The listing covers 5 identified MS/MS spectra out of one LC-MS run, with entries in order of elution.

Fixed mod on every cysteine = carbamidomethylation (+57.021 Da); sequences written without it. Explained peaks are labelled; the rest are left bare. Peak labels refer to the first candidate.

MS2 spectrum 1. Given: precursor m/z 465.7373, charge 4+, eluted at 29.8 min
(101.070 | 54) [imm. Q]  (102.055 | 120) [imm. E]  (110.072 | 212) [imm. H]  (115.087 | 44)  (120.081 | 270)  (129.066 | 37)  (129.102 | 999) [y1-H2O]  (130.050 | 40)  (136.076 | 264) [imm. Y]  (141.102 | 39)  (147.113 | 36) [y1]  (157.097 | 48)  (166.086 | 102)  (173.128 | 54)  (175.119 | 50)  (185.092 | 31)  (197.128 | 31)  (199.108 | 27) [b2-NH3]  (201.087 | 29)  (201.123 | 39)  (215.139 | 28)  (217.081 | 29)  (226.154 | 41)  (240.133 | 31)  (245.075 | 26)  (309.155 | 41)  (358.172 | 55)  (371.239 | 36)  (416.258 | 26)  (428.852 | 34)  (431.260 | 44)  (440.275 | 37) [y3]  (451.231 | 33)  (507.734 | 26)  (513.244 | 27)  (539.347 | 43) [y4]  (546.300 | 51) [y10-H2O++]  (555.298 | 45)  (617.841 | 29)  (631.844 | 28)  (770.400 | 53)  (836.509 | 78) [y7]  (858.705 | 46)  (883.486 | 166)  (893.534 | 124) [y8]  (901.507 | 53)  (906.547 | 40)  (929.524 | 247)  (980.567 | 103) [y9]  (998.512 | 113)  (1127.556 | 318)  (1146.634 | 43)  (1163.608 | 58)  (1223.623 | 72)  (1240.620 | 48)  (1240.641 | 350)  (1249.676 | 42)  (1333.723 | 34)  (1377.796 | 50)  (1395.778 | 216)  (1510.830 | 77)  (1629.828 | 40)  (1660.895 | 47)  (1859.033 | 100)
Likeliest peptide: SKQEYDESGPSIVHRK, probable, 90%
Error: +1.5 ppm
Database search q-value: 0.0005

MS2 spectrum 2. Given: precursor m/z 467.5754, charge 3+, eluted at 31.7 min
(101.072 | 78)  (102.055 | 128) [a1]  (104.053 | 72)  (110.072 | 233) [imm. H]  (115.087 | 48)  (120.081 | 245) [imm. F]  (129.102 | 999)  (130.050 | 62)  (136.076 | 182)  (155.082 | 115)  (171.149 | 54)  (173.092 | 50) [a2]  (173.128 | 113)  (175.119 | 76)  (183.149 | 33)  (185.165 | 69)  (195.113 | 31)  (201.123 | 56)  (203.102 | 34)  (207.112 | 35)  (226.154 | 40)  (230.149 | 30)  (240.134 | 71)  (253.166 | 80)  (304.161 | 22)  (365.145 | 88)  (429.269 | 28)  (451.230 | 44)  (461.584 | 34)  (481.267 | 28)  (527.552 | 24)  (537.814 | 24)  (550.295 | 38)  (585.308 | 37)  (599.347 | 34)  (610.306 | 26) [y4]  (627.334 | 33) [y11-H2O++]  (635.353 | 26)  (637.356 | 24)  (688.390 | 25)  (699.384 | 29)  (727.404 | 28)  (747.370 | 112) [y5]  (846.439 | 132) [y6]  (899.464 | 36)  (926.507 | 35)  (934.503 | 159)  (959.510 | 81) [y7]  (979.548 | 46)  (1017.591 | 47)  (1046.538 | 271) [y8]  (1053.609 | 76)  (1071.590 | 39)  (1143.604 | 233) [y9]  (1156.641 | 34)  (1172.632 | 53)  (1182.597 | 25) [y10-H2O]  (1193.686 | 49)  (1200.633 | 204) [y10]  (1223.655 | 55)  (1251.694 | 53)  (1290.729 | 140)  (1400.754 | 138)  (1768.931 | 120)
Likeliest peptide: EAGPSIVHRKCF, secure, 99%
Error: +0.9 ppm
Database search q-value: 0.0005

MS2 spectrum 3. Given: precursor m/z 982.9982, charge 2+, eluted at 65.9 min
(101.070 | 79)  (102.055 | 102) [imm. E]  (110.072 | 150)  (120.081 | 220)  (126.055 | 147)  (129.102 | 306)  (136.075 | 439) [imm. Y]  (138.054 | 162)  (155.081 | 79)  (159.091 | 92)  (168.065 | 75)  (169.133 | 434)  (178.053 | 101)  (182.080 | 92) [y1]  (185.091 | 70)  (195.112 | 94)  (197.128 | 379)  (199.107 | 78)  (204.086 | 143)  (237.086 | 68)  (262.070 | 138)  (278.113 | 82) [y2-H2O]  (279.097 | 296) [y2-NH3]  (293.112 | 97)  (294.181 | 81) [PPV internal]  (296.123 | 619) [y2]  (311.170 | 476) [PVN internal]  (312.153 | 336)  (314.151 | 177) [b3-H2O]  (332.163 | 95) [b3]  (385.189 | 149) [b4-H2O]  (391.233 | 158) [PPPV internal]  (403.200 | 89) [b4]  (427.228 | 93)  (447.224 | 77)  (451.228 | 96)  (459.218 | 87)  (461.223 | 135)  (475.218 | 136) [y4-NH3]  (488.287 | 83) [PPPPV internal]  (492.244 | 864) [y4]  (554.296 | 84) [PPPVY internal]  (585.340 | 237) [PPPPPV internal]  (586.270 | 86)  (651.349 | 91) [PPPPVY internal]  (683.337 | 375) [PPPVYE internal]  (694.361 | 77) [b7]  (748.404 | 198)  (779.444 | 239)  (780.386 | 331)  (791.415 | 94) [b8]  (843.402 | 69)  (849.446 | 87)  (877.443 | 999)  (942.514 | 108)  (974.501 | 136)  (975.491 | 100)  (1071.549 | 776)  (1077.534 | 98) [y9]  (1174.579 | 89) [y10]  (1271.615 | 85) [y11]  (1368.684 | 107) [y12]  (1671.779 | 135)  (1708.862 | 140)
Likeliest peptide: VMTAPPPPPPPVYEPVNY, secure, 99%
Error: +3.3 ppm
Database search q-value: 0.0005

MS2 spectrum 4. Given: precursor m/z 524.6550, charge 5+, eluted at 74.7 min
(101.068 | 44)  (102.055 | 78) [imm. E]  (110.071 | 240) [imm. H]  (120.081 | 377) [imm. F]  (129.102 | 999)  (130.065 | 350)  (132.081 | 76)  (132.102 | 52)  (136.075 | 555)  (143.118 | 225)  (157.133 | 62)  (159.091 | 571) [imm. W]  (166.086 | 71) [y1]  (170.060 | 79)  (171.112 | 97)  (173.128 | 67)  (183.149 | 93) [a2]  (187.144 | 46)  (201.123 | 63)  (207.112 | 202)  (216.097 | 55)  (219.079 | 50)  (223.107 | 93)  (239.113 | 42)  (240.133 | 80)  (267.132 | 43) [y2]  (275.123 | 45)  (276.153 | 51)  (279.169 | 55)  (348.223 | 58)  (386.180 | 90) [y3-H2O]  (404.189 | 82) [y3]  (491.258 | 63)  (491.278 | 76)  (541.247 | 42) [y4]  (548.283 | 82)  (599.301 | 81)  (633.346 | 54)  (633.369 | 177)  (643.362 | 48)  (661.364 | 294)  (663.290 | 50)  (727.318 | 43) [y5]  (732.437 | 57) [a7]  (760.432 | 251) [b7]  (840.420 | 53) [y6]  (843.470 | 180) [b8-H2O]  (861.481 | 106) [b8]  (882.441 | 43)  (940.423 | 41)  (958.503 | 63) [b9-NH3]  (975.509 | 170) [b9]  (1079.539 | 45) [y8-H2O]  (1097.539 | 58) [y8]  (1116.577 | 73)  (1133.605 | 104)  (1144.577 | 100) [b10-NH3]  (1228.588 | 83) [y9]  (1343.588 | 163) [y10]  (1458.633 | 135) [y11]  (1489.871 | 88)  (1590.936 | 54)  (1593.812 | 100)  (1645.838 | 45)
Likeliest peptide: PIEHGIITNWDDMEKIWHHTF, secure, 99%
Error: +0.4 ppm
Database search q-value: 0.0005

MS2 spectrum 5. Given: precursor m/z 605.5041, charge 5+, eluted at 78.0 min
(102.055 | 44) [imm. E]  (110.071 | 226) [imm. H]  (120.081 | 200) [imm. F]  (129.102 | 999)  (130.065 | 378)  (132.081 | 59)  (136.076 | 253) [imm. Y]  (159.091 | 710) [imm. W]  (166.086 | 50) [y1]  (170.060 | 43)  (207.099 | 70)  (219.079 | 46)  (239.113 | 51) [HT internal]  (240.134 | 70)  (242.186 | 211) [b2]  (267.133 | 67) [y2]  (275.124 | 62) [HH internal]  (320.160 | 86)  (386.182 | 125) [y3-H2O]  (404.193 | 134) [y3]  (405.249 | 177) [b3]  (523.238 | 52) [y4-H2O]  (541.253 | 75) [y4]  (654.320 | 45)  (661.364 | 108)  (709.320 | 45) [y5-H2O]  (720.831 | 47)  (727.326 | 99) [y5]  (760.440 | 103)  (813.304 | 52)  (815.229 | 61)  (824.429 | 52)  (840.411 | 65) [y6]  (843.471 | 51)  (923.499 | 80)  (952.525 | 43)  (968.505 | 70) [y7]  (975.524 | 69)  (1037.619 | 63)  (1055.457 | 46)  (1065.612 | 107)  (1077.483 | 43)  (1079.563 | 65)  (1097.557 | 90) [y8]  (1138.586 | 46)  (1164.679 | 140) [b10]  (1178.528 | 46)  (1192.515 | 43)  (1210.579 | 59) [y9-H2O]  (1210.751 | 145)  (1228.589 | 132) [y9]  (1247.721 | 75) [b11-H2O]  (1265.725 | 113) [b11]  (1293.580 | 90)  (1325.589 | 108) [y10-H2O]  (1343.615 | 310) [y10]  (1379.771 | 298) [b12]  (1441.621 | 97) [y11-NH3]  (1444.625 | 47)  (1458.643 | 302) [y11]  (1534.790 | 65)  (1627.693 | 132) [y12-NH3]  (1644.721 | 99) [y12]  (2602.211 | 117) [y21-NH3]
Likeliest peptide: LKYPIEHGIITNWDDMEKIWHHTF, secure, 99%
Error: +1.4 ppm
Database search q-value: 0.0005

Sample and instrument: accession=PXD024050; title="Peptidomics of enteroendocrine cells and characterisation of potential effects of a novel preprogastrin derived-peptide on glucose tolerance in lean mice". The material is from Mus musculus. Protease digestion: not performed. MS used: Q Exactive.